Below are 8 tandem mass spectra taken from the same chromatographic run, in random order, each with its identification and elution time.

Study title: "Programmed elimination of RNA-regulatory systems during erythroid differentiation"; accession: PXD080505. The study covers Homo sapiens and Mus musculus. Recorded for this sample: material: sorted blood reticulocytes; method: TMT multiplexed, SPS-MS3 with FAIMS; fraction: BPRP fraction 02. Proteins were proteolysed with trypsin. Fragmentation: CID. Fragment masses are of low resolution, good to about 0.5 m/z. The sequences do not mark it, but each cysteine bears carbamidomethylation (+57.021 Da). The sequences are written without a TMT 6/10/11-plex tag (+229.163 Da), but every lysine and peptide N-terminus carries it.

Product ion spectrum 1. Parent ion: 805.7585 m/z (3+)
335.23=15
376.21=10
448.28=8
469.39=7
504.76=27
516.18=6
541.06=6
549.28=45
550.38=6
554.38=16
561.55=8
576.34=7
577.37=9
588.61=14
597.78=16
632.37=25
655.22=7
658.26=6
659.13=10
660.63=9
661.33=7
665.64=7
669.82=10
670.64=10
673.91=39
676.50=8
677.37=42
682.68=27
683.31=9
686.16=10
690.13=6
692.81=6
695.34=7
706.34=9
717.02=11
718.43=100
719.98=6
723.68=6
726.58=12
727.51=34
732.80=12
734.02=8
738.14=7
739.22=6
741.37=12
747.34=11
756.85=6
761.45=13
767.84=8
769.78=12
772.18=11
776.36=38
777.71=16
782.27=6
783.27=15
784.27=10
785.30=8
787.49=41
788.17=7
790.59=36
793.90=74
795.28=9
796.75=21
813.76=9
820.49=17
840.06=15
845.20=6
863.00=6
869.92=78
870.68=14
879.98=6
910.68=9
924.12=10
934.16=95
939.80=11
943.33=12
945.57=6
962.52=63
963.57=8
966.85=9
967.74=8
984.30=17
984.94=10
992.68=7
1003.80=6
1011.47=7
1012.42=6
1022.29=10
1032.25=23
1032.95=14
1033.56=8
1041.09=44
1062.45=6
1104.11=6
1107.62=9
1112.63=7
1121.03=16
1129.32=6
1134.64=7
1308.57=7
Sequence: SHLLAADAVSSTAWVQTLCR
Match probability: 99%
Peak annotations:
ion	m/z
y2	335.23
b5^2	376.21
y3	448.28
b7^2	469.39
b8^2	504.76
y4	549.28
y4 13C	550.38
b9^2	554.38
b10^2	597.78
b11-18^2	632.37
y5	677.37
b13-18^2	718.43
b13^2	727.51
y6	776.36
b14^2	820.49
b15^2	869.92
b16^2	934.16
y7-17	945.57
y7	962.52
y7 13C	963.57
b18-18^2	1032.25
y8	1033.56
b18^2	1041.09
b9	1107.62
b19^2	1121.03
y9	1134.64
y11	1308.57
Recorded at 69.6 min

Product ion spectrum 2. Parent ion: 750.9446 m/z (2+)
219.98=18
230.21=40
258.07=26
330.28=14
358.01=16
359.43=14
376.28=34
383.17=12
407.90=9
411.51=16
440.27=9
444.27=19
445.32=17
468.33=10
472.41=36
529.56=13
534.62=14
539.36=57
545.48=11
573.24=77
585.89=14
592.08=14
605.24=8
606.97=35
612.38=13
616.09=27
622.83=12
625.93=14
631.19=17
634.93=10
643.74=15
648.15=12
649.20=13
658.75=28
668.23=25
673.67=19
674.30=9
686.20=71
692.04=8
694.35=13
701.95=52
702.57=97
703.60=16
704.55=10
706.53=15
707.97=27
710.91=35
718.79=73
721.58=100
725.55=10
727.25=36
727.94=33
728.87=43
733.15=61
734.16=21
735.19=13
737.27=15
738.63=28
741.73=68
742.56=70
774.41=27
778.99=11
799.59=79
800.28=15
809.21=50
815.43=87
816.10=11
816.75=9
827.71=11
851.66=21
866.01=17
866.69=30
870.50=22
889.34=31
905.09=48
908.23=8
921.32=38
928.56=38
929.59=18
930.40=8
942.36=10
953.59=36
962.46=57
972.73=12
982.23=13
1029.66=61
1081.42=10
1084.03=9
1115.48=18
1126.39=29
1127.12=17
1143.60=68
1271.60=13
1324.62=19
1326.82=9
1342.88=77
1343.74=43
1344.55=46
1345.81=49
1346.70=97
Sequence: QNTLLYYK
Match probability: 99%
Peak annotations:
ion	m/z
a1	330.28
b1	358.01
y1	376.28
a2	444.27
b2	472.41
y2	539.36
b3	573.24
b4	686.20
y3	702.57
y3 13C	703.60
precursor-18^2	741.73
b5	799.59
y4	815.43
y5	928.56
y5 13C	929.59
b6	962.46
y6	1029.66
y7	1143.60
Recorded at 42.2 min

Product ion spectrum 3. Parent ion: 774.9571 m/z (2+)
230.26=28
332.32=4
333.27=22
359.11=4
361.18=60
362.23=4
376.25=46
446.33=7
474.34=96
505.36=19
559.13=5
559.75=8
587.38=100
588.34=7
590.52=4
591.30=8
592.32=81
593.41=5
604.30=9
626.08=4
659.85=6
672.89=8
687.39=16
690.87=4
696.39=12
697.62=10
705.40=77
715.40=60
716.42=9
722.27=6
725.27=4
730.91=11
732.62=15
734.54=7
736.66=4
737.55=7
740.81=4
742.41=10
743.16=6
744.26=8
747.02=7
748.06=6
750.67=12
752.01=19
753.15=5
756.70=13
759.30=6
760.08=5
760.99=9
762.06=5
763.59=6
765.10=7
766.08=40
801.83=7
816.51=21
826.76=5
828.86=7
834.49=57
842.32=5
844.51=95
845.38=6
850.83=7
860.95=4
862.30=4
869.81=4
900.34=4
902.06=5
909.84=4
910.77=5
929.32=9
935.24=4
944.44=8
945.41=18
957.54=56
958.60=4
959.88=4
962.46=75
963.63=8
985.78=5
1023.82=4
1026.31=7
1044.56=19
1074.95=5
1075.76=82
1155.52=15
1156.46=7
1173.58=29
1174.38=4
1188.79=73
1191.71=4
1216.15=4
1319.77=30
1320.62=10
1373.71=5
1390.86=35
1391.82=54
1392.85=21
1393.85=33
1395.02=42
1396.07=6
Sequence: MLLQELSEK
Match probability: 99%
Peak annotations:
ion	m/z
a1	333.27
b1	361.18
b1 13C	362.23
y1	376.25
a2	446.33
b2	474.34
y2	505.36
b3	587.38
b3 13C	588.34
y3	592.32
y3 13C	593.41
y4-18 or a4	687.39
y4	705.40
b4	715.40
b4 13C	716.42
precursor-18^2	766.08
y5-18 or a5	816.51
y5	834.49
b5	844.51
b5 13C	845.38
y6-18	944.44
y6-17	945.41
b6	957.54
b6 13C	958.60
y6	962.46
y6 13C	963.63
b7	1044.56
y7	1075.76
b8-18	1155.52
b8-18 13C	1156.46
b8	1173.58
b8 13C	1174.38
y8	1188.79
Recorded at 69.2 min

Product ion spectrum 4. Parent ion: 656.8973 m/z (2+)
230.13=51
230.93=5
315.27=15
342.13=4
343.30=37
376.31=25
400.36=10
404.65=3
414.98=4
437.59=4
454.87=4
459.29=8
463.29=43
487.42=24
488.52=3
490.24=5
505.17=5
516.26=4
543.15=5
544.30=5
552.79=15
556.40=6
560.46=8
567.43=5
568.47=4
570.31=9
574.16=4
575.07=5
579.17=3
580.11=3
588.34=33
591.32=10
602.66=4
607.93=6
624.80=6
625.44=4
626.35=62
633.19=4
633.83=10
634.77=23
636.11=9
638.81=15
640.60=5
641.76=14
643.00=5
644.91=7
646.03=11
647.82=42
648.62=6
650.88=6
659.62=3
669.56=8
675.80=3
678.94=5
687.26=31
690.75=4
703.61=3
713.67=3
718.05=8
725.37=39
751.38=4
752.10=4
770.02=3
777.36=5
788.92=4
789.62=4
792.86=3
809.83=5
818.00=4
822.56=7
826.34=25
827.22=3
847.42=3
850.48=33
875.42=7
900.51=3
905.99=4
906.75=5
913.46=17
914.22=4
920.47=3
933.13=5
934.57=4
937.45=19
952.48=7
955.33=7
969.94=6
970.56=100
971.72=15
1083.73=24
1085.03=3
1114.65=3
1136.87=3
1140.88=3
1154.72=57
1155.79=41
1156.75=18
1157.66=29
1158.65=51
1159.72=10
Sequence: IGSTVYSK
Match probability: 99%
Peak annotations:
ion	m/z
a1	315.27
b1	343.30
y1	376.31
b2	400.36
a3	459.29
y2	463.29
b3	487.42
b3 13C	488.52
b4-18	570.31
b4	588.34
y3	626.35
precursor-18^2	647.82
b5	687.26
y4	725.37
y5	826.34
y5 13C	827.22
b6	850.48
y6	913.46
b7	937.45
y7-18	952.48
y7	970.56
y7 13C	971.72
Recorded at 28.9 min

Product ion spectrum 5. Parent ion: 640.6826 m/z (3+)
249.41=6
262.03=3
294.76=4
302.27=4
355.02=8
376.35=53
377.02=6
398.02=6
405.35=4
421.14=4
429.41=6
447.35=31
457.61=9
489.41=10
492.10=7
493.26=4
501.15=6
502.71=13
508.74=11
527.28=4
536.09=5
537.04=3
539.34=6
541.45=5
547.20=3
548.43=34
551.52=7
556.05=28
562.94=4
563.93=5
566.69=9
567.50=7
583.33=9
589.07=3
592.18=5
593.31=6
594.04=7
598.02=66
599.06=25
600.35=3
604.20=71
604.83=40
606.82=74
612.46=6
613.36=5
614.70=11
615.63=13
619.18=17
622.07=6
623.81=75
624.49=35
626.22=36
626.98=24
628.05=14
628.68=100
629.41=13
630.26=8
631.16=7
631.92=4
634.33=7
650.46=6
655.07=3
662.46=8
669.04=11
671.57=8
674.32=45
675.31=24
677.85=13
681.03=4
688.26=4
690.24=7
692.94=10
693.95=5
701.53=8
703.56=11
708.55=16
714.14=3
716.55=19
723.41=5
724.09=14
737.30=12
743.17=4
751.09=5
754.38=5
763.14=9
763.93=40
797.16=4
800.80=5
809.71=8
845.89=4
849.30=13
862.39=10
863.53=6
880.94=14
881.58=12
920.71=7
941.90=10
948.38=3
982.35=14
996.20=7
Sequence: LLAM[Oxidation]PPNETCTAK
Match probability: 99%
Peak annotations:
ion	m/z
y4^2	355.02
y1	376.35
y2	447.35
y3	548.43
b9-18^2	598.02
b9^2	606.82
y9^2	623.81
b4	674.32
b4 13C	675.31
b10-18^2	677.85
y4	708.55
b11^2	737.30
b12-18^2	763.93
y5	809.71
Recorded at 36.1 min

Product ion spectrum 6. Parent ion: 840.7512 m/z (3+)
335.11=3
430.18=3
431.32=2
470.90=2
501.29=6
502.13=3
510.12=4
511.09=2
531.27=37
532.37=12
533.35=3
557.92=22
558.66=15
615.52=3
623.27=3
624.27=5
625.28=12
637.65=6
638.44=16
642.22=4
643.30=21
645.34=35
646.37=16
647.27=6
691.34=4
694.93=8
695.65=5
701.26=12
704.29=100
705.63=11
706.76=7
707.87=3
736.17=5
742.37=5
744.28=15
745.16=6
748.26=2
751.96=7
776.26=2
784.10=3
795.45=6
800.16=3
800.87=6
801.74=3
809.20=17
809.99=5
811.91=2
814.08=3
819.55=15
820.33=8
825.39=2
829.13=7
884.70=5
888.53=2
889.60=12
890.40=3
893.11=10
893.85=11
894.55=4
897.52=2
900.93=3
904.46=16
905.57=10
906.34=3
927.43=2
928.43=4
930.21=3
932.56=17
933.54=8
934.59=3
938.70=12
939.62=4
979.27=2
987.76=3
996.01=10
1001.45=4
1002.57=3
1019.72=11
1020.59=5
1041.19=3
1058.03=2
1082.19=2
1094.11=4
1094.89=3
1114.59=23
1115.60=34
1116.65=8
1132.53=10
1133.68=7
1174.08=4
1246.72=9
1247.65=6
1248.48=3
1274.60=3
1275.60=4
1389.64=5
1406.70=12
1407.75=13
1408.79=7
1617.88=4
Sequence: LCSTQLSLNCPLCVNPVCR
Match probability: 99%
Peak annotations:
ion	m/z
y2	335.11
y4	531.27
y4 13C	532.37
y9^2	557.92
y5	645.34
y5 13C	646.37
b4	691.34
b10^2	704.29
y6	744.28
y6 13C	745.16
b12^2	809.20
b5	819.55
y7	904.46
y7 13C	905.57
b6	932.56
b6 13C	933.54
b14^2	938.70
y9	1114.59
b8-17	1115.60
b8-17 13C	1116.65
b8	1132.53
b8 13C	1133.68
b9	1246.72
b9 13C	1247.65
y10	1274.60
b10	1406.70
b10 13C	1407.75
Recorded at 70.2 min

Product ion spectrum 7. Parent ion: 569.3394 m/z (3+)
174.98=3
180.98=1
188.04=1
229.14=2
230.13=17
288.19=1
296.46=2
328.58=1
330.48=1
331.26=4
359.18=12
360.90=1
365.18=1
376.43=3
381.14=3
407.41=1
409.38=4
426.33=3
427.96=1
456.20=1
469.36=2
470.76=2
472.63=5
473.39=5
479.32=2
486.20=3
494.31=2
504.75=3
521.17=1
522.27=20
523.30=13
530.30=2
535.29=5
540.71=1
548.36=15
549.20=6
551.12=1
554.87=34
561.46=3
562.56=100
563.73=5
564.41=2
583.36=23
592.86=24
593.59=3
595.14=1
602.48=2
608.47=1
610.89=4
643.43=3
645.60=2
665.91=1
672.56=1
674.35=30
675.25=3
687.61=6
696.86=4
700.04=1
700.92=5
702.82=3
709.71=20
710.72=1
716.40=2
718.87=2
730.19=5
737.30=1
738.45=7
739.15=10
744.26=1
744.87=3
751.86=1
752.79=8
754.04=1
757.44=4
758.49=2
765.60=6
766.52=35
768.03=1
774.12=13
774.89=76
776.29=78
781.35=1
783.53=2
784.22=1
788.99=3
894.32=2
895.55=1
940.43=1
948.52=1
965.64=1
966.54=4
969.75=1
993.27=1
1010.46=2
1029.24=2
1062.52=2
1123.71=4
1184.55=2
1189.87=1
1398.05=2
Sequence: EYPFKPPTLR
Match probability: 99%
Peak annotations:
ion	m/z
y1	174.98
a1	331.26
b1	359.18
y4	486.20
a2	494.31
b2	522.27
y7-18^2	535.29
b5^2	562.56
y5	583.36
y8^2	592.86
b6^2	610.89
y9^2	674.35
b8-18^2	700.92
b8^2	709.71
b9-18^2	757.44
b9^2 or b4	766.52
b5	1123.71
y8	1184.55
Recorded at 44.7 min

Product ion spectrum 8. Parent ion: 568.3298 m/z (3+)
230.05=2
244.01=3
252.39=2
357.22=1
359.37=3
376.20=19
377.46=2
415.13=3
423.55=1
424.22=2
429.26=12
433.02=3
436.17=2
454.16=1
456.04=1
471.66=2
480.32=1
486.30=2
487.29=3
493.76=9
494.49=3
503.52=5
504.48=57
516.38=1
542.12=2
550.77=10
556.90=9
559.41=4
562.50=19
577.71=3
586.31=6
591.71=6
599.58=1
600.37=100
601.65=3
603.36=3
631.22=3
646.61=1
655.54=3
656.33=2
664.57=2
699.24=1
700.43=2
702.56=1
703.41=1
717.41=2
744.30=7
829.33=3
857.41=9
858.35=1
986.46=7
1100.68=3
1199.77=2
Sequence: EGSQLLENVQK
Match probability: 99%
Peak annotations:
ion	m/z
y1	376.20
b6^2	429.26
y2-17	487.29
b7^2	493.76
y2	504.48
b8^2	550.77
precursor-18^3	562.50
y3-17	586.31
b9^2	600.37
y3	603.36
b4	631.22
b10-18^2	655.54
y4	717.41
b5	744.30
b6	857.41
b6 13C	858.35
b7	986.46
b8	1100.68
Recorded at 38.7 min